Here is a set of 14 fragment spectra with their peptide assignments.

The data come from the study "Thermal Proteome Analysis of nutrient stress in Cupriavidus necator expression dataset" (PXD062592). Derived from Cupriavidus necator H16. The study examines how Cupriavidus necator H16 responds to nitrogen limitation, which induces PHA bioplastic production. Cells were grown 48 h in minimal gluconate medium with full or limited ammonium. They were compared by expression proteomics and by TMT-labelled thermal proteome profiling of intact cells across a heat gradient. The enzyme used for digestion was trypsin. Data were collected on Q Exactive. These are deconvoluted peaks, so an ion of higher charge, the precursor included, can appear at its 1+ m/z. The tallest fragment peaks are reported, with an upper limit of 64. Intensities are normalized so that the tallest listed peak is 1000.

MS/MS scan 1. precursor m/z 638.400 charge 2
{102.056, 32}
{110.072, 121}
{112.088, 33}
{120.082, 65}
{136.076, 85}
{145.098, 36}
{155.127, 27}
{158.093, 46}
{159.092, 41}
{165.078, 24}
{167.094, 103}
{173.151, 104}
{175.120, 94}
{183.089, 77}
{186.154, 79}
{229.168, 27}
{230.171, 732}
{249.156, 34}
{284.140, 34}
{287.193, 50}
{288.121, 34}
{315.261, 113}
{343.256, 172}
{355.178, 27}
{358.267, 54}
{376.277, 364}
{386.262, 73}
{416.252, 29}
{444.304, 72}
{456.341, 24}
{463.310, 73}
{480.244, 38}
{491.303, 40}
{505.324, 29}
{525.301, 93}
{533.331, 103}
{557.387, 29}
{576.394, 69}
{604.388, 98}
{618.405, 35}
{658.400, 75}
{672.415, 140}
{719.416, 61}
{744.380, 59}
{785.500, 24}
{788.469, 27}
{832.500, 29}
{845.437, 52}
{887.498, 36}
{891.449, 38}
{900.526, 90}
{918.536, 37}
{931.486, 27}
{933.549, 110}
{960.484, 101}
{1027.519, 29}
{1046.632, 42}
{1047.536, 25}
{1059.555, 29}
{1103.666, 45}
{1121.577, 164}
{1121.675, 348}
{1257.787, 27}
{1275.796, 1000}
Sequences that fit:
#1 [TMT6plex]-LTIDLDK[TMT6plex] (prob. 99%)
Modified residues: a TMT 6/10/11-plex tag on the N-terminus and a TMT 6/10/11-plex tag on K7
Theoretical neutral mass: 1274.7851 Da
Stretches of unproven order: none
Identified fragments:
mz,ion
1275.796,prec
230.171,whole tag
376.277,y1
343.256,b1
672.415,b4
315.261,a1
933.549,y6
604.388,y3
900.526,b6
444.304,b2
719.416,y4
358.267,y1-H2O
491.303,y2
557.387,b3
832.500,y5
785.500,b5

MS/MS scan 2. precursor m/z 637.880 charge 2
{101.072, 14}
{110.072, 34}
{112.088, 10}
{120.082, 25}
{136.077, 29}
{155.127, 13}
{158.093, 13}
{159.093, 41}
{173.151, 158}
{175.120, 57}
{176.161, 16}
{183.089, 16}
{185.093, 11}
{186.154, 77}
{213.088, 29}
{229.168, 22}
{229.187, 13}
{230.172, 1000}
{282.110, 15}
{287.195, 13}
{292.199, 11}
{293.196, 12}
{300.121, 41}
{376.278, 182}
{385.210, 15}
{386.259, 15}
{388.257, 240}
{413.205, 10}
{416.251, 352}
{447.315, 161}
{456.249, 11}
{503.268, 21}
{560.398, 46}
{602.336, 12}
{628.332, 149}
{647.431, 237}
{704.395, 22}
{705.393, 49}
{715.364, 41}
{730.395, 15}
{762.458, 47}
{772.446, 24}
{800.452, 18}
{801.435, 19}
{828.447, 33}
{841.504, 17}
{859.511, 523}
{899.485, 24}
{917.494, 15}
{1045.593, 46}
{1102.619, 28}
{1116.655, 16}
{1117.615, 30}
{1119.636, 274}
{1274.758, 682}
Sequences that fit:
#1 [TMT6plex]-WPDSIAK[TMT6plex] (prob. 99%)
Modified residues: a TMT 6/10/11-plex tag on the N-terminus and a TMT 6/10/11-plex tag on K7
Theoretical neutral mass: 1273.7436 Da
Stretches of unproven order: none
Identified fragments:
mz,ion
230.172,whole tag
1274.758,prec
859.511,y6
416.251,b1
388.257,a1
647.431,y4
376.278,y1
447.315,y2
628.332,b3
762.458,y5
560.398,y3
159.093,immonium W
715.364,b4
300.121,internal PDS
828.447,b5
213.088,internal PD
899.485,b6
800.452,a5
841.504,y6-H2O
282.110,internal PDS-H2O
185.093,internal PD-CO
413.205,internal PDSI

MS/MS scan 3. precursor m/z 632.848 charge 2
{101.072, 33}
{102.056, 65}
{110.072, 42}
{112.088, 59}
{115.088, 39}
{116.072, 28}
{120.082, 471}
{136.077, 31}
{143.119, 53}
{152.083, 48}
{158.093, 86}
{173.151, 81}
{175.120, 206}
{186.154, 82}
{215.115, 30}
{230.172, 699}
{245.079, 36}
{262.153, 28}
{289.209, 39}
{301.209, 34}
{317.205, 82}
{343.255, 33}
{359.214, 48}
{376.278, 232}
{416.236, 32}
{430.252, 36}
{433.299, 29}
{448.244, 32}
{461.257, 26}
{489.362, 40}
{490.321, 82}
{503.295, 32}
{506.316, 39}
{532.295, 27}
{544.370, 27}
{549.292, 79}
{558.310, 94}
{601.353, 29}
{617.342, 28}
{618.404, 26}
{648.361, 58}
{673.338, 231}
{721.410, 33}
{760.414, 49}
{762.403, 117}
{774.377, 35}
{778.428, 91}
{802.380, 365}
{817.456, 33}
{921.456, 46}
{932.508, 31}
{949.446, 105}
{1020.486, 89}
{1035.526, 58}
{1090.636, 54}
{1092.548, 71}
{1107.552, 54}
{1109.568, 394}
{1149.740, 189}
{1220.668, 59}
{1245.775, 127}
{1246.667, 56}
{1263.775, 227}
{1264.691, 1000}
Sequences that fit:
#1 [TMT6plex]-SMTVNLGTGR (prob. 90%)
Modified residues: a TMT 6/10/11-plex tag on the N-terminus
Theoretical neutral mass: 1263.6808 Da
Stretches of unproven order: L6-G7, T8-G9
Identified fragments:
mz,ion
1264.691,prec
230.172,whole tag
175.120,y1
762.403,b5
158.093,y1-NH3
317.205,b1
549.292,b3
112.088,immonium R-NH3
648.361,b4
289.209,a1
817.456,y8
503.295,y5
448.244,b2
932.508,b7
215.115,y2-NH3
617.342,y6

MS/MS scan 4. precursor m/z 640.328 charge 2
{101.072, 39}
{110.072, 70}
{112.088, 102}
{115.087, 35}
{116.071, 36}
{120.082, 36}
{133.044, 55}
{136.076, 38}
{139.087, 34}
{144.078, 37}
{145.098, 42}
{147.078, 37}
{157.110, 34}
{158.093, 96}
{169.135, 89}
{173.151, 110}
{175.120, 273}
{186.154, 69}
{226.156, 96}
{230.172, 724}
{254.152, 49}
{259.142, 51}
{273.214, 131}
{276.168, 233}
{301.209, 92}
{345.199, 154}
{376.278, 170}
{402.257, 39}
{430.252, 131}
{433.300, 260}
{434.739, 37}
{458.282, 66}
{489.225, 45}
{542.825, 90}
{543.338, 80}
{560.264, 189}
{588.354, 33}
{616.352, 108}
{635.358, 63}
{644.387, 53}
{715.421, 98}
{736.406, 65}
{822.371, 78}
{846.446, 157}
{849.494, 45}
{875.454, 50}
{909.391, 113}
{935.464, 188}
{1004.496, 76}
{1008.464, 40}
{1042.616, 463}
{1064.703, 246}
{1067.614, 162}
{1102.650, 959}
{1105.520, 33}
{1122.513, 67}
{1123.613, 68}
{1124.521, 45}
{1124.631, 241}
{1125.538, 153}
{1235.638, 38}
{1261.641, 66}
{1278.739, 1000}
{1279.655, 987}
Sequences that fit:
#1 [TMT6plex]-DLGTVC[Carbamidomethyl]ETR (prob. 99%)
Modified residues: a TMT 6/10/11-plex tag on the N-terminus and carbamidomethylation on C6
Theoretical neutral mass: 1278.6441 Da
Stretches of unproven order: G3-T4
Identified fragments:
mz,ion
1279.655,prec
230.172,whole tag
175.120,y1
276.168,y2
935.464,y8
345.199,b1
616.352,b4
112.088,immonium R-NH3
715.421,b5
158.093,y1-NH3
822.371,y7
1004.496,b7
458.282,b2
133.044,immonium C(cam)
259.142,y2-NH3
875.454,b6
157.110,y1-H2O
588.354,a4

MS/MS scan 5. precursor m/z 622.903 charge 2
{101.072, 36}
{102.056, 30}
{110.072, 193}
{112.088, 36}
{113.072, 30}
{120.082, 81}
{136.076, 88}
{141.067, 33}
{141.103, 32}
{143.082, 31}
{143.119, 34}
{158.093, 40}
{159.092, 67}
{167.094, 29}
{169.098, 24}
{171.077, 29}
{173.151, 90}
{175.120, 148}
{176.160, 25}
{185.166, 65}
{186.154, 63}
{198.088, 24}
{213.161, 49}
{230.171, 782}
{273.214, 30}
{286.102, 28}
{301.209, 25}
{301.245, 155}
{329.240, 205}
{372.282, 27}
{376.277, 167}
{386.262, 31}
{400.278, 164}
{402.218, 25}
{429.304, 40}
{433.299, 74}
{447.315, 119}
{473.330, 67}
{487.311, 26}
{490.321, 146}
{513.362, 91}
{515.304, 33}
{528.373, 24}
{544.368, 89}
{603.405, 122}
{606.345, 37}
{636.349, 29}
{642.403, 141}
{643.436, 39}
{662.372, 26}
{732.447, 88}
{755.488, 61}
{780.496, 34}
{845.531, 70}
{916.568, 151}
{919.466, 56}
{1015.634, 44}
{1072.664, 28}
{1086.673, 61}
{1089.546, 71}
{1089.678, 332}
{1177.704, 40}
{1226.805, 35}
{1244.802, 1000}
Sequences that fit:
#1 [TMT6plex]-VALELGGK[TMT6plex] (prob. 99%)
Modified residues: a TMT 6/10/11-plex tag on the N-terminus and a TMT 6/10/11-plex tag on K8
Theoretical neutral mass: 1243.7906 Da
Stretches of unproven order: none
Identified fragments:
mz,ion
1244.802,prec
230.171,whole tag
329.240,b1
376.277,y1
400.278,b2
301.245,a1
916.568,y7
490.321,y3
642.403,b4
603.405,y4
513.362,b3
732.447,y5
433.299,y2
845.531,y6
755.488,b5
102.056,immonium E
372.282,a2

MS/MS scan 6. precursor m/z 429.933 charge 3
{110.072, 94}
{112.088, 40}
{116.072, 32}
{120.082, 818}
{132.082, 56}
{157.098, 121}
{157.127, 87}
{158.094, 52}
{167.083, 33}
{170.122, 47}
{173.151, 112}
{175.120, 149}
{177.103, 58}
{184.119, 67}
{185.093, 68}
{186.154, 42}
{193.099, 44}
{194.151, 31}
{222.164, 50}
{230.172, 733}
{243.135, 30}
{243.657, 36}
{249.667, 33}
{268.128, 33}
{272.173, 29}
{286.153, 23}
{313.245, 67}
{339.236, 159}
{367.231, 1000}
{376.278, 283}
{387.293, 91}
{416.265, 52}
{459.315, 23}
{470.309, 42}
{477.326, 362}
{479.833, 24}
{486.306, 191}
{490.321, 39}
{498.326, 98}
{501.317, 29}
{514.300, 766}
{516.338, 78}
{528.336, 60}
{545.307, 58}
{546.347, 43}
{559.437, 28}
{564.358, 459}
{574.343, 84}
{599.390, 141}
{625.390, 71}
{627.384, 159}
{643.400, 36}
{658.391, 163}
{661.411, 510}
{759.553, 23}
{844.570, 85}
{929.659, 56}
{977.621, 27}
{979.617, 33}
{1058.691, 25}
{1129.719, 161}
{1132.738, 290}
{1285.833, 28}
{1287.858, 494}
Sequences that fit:
#1 [TMT6plex]-HFLPSTK[TMT6plex] (prob. 99%)
Modified residues: a TMT 6/10/11-plex tag on the N-terminus and a TMT 6/10/11-plex tag on K7
Theoretical neutral mass: 1286.7753 Da
Stretches of unproven order: none
Identified fragments:
mz,ion
367.231,b1
120.082,immonium F
514.300,b2
230.172,whole tag
661.411,y4
564.358,y3
477.326,y2
376.278,y1
486.306,a2
339.236,a1
627.384,b3
599.390,a3
157.098,internal PS-CO
110.072,immonium H
185.093,internal PS
184.119,b1^2+
546.347,y3-H2O
643.400,y4-H2O
167.083,internal PS-H2O
459.315,y2-H2O

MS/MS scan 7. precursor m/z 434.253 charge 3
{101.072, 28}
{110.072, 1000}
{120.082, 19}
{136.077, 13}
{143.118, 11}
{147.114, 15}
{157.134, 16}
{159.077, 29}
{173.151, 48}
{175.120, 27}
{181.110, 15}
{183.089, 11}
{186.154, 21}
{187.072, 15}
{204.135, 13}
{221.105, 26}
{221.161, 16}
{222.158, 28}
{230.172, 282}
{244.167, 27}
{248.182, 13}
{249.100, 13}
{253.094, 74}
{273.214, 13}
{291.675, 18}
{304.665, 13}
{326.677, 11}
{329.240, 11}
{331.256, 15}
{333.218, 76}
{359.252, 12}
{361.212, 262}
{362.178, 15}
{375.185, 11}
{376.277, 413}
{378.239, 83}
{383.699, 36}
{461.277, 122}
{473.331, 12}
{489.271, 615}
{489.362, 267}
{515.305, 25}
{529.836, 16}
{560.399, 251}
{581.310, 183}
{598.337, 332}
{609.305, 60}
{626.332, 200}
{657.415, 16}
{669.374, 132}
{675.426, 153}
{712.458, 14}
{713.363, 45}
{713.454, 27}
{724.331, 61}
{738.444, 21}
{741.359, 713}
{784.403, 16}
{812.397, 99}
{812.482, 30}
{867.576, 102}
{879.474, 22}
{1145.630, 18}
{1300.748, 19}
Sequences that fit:
#1 [TMT6plex]-MQHDALK[TMT6plex] (prob. 99%)
Modified residues: a TMT 6/10/11-plex tag on the N-terminus and a TMT 6/10/11-plex tag on K7
Theoretical neutral mass: 1299.7375 Da
Stretches of unproven order: none
Identified fragments:
mz,ion
110.072,immonium H
741.359,b4
489.271,b2
376.277,y1
598.337,a3
230.172,whole tag
489.362,y2
361.212,b1
560.399,y3
626.332,b3
675.426,y4
461.277,a2
812.397,b5
333.218,a1
253.094,internal HD
724.331,b4-NH3
609.305,b3-NH3
713.363,a4
812.482,y5
159.077,internal DA-CO
101.072,immonium Q
1300.748,prec
657.415,y4-H2O
784.403,a5
362.178,b4-H2O^2+
187.072,internal DA
304.665,b3-H2O^2+
359.252,y1-NH3

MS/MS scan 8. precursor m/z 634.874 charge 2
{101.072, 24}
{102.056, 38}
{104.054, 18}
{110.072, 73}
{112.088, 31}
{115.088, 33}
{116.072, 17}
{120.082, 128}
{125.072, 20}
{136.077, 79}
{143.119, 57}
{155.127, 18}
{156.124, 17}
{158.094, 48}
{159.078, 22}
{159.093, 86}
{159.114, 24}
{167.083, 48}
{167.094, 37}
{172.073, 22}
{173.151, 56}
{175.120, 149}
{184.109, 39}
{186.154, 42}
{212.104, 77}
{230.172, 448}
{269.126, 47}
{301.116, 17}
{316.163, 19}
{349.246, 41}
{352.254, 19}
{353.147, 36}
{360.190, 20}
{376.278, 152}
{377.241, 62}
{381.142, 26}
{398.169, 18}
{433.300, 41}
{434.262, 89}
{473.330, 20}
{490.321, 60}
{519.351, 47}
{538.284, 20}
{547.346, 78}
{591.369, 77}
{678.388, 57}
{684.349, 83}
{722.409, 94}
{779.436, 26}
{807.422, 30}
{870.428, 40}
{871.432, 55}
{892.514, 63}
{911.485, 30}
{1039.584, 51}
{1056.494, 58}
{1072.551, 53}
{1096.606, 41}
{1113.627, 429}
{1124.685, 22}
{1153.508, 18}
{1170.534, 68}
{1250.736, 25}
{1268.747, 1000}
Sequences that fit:
#1 [TMT6plex]-FGIMTGGK[TMT6plex] (prob. 99%)
Modified residues: a TMT 6/10/11-plex tag on the N-terminus and a TMT 6/10/11-plex tag on K8
Theoretical neutral mass: 1267.7364 Da
Stretches of unproven order: none
Identified fragments:
mz,ion
1268.747,prec
230.172,whole tag
376.278,y1
120.082,immonium F
722.409,y5
434.262,b2
547.346,b3
591.369,y4
892.514,y7
377.241,b1
490.321,y3
678.388,b4
519.351,a3
433.300,y2
349.246,a1
779.436,b5
104.054,immonium M

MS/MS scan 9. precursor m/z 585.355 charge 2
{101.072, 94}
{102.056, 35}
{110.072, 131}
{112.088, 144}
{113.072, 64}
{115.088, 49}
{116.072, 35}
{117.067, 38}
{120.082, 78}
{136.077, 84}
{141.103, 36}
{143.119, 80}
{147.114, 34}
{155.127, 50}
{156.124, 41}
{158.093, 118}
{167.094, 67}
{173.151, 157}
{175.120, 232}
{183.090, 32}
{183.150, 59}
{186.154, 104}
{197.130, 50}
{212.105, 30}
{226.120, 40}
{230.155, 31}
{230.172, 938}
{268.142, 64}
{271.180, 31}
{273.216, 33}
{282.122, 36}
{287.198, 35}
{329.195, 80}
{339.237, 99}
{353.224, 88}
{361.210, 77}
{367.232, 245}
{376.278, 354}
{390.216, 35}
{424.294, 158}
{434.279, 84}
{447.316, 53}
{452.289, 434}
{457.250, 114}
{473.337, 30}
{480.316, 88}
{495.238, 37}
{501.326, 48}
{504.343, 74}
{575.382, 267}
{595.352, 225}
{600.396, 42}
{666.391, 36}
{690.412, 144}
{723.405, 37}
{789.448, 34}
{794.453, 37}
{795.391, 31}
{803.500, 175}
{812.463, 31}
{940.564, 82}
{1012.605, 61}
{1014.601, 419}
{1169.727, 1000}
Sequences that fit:
#1 [TMT6plex]-HLDAGAK[TMT6plex] (prob. 98%)
Modified residues: a TMT 6/10/11-plex tag on the N-terminus and a TMT 6/10/11-plex tag on K7
Theoretical neutral mass: 1168.6970 Da
Stretches of unproven order: none
Identified fragments:
mz,ion
230.172,whole tag
376.278,y1
575.382,y4
367.232,b1
595.352,b3
803.500,y6
690.412,y5
110.072,immonium H
339.237,a1
480.316,b2
504.343,y3
447.316,y2
794.453,b6
723.405,b5
666.391,b4

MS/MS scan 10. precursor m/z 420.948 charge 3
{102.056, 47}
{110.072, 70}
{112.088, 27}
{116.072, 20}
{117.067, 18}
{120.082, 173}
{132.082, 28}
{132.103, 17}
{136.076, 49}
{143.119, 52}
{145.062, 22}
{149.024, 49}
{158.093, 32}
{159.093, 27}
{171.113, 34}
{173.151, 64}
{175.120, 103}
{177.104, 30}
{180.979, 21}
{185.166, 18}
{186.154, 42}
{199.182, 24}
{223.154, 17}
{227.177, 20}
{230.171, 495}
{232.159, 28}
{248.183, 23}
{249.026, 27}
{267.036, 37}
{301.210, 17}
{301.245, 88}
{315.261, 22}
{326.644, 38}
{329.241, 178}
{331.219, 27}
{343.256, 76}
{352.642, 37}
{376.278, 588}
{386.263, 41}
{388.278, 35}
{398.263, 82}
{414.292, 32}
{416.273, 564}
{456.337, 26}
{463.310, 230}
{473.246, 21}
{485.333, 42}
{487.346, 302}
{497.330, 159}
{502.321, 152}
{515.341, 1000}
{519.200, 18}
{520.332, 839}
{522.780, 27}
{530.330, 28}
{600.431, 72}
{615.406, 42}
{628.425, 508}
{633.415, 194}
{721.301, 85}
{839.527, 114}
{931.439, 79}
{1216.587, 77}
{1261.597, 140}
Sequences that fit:
#1 [TMT6plex]-VSVILGSK[TMT6plex] (prob. 99%)
Modified residues: a TMT 6/10/11-plex tag on the N-terminus and a TMT 6/10/11-plex tag on K8
Theoretical neutral mass: 1259.8219 Da
Stretches of unproven order: none
Identified fragments:
mz,ion
515.341,b3
520.332,y3
376.278,y1
416.273,b2
628.425,b4
230.171,whole tag
487.346,a3
463.310,y2
633.415,y4
329.241,b1
497.330,b3-H2O
502.321,y3-H2O
301.245,a1
398.263,b2-H2O
600.431,a4
143.119,internal LG-CO
615.406,y4-H2O
388.278,a2
171.113,internal LG
232.159,y2^2+
199.182,internal IL-CO
145.062,internal GS
227.177,internal IL
117.067,internal GS-CO
223.154,y2-H2O^2+

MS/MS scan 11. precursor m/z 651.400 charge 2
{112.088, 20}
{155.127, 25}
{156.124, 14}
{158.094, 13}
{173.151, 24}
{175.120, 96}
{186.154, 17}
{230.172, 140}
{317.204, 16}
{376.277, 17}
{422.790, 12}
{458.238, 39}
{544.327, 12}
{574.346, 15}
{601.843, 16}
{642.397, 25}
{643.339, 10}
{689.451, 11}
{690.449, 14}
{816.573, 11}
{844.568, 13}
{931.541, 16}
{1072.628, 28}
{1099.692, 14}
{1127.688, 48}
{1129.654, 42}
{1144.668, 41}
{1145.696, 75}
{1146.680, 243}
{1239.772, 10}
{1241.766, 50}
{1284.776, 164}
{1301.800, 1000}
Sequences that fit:
#1 [TMT6plex]-SGLK[TMT6plex]PGER (prob. 90%)
Modified residues: a TMT 6/10/11-plex tag on the N-terminus and a TMT 6/10/11-plex tag on K4
Theoretical neutral mass: 1300.7869 Da
Stretches of unproven order: G2-K4, P5-E7
Identified fragments:
mz,ion
1301.800,prec
230.172,whole tag
175.120,y1
1127.688,b7
458.238,y4
642.397,prec-H2O^2+
112.088,immonium R-NH3
317.204,b1
1099.692,a7
844.568,b4
158.094,y1-NH3
422.790,b4^2+
816.573,a4

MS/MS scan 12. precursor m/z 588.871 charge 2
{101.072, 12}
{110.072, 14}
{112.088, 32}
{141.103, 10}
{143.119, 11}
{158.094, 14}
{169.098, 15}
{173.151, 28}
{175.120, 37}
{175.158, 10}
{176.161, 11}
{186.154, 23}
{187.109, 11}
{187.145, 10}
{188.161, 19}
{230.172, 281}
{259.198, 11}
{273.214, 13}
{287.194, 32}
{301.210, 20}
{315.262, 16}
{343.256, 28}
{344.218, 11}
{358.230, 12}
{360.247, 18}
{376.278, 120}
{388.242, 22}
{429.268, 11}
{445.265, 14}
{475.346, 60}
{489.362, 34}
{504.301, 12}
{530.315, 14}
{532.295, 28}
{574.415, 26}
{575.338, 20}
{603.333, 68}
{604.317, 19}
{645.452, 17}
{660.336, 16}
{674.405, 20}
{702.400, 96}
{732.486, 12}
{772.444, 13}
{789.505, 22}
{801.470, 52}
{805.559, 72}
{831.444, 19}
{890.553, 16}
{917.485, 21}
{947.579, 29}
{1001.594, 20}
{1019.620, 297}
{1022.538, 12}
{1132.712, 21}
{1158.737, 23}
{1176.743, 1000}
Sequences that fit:
#1 [TMT6plex]-GTGSAVVK[TMT6plex] (prob. 99%)
Modified residues: a TMT 6/10/11-plex tag on the N-terminus and a TMT 6/10/11-plex tag on K8
Theoretical neutral mass: 1175.7280 Da
Stretches of unproven order: none
Identified fragments:
mz,ion
1176.743,prec
230.172,whole tag
376.278,y1
702.400,b6
603.333,b5
475.346,y2
801.470,b7
287.194,b1
532.295,b4
574.415,y3
388.242,b2
789.505,y6
575.338,a5
674.405,a6
360.247,a2
645.452,y4
890.553,y7
445.265,b3
358.230,y5-NH3^2+
504.301,a4
732.486,y5
259.198,a1

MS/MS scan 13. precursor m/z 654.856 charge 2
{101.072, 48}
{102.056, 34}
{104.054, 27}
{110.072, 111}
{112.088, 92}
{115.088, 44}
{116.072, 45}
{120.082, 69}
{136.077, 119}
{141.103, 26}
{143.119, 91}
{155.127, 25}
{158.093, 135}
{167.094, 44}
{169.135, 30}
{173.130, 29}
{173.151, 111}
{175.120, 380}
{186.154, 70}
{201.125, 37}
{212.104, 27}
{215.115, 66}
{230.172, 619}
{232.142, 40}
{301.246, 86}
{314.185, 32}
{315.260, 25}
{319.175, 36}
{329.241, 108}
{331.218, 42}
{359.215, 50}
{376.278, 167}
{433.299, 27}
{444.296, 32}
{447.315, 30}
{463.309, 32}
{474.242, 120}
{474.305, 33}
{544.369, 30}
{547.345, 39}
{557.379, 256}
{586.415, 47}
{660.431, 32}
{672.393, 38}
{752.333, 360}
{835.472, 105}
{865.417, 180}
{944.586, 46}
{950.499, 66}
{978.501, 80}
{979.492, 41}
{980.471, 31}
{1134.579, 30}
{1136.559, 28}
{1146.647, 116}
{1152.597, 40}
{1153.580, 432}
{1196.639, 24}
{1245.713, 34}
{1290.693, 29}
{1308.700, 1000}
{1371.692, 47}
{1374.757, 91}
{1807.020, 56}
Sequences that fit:
#1 [TMT6plex]-EDYDILVGR (prob. 99%)
Modified residues: a TMT 6/10/11-plex tag on the N-terminus
Theoretical neutral mass: 1307.6924 Da
Stretches of unproven order: Y3-D4
Identified fragments:
mz,ion
1308.700,prec
230.172,whole tag
175.120,y1
752.333,b4
557.379,y5
865.417,b5
158.093,y1-NH3
474.242,b2
136.077,immonium Y
835.472,y7
112.088,immonium R-NH3
978.501,b6
215.115,y2-NH3
950.499,y8
359.215,b1
331.218,a1
232.142,y2
102.056,immonium E
314.185,y3-NH3
444.296,y4

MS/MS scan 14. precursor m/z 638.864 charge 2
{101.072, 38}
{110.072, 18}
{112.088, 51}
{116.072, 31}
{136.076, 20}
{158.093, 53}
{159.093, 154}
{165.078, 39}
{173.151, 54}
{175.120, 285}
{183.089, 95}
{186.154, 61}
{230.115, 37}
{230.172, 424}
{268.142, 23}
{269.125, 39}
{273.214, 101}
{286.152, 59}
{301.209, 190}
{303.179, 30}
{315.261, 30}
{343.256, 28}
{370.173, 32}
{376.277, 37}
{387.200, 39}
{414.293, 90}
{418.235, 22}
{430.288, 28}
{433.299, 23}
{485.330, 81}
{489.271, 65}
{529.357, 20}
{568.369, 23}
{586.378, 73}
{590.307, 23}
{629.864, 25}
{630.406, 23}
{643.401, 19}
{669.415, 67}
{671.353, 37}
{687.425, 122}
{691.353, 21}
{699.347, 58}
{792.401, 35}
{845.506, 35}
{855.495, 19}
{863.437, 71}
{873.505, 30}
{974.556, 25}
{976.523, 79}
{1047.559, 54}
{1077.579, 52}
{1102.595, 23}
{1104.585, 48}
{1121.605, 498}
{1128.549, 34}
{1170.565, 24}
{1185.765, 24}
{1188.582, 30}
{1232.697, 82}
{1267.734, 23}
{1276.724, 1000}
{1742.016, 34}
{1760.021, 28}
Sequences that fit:
#1 [TMT6plex]-ALATTWTQR (prob. 99%)
Modified residues: a TMT 6/10/11-plex tag on the N-terminus
Theoretical neutral mass: 1275.7138 Da
Stretches of unproven order: none
Identified fragments:
mz,ion
1276.724,prec
230.172,whole tag
175.120,y1
301.209,b1
159.093,immonium W
687.425,b5
273.214,a1
414.293,b2
485.330,b3
976.523,y8
586.378,b4
863.437,y7
669.415,b5-H2O
286.152,y2-NH3
158.093,y1-NH3
112.088,immonium R-NH3
387.200,y3-NH3
101.072,immonium Q
792.401,y6
845.506,a6
303.179,y2
873.505,b6
629.864,prec-H2O^2+
974.556,b7
568.369,b4-H2O
590.307,y4
691.353,y5
855.495,b6-H2O